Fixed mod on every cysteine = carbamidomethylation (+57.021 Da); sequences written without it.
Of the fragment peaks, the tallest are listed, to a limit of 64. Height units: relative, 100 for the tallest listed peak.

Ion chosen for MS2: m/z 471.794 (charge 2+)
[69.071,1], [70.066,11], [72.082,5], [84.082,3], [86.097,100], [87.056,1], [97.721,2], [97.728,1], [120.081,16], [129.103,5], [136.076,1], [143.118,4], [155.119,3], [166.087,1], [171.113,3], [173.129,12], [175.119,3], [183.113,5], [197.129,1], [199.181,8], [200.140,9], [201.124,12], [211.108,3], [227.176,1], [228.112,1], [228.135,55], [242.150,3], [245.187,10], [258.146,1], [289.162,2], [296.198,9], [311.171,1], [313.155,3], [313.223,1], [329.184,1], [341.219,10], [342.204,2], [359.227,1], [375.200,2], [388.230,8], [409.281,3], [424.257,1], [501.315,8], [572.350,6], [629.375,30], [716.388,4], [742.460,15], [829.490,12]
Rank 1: LSLGALVNR
Conf.: 0.99
Other candidates: none
PTMs: none
Share of listed intensity explained: 62%
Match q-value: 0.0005
Protein: Vitellogenin (NEMVEDRAFT_v1g205229, A7S177)
Location: 518-526
Organism: Nematostella vectensis
Neutral mass: 941.573 Da
Termini: one end was not made by the enzyme
Residues the ladder does not order: none
Explained peaks: 175.119 is y1 +R; 289.162 is y2 +N; 388.230 is y3 +V; 501.315 is y4 +L; 572.350 is y5 +A; 629.375 is y6 +G; 742.460 is y7 +L; 829.490 is y8 +S; 201.124 is b2 +LS; 183.113 is b2-H2O; 296.198 is b3-H2O; 424.257 is b5-H2O; 173.129 is a2; 143.118 is int. LG-CO; 171.113 is int. LG; 242.150 is int. LGA; 258.146 is int. SLG; 329.184 is int. SLGA; 341.219 is int. GALV; 72.082 is immonium V; 86.097 is immonium L/I; 87.056 is immonium N

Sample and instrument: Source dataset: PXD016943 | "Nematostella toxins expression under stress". Biological source: Nematostella vectensis. The proteins were cleaved with trypsin. The measurements used Q Exactive as the mass spectrometer and HCD for fragmentation.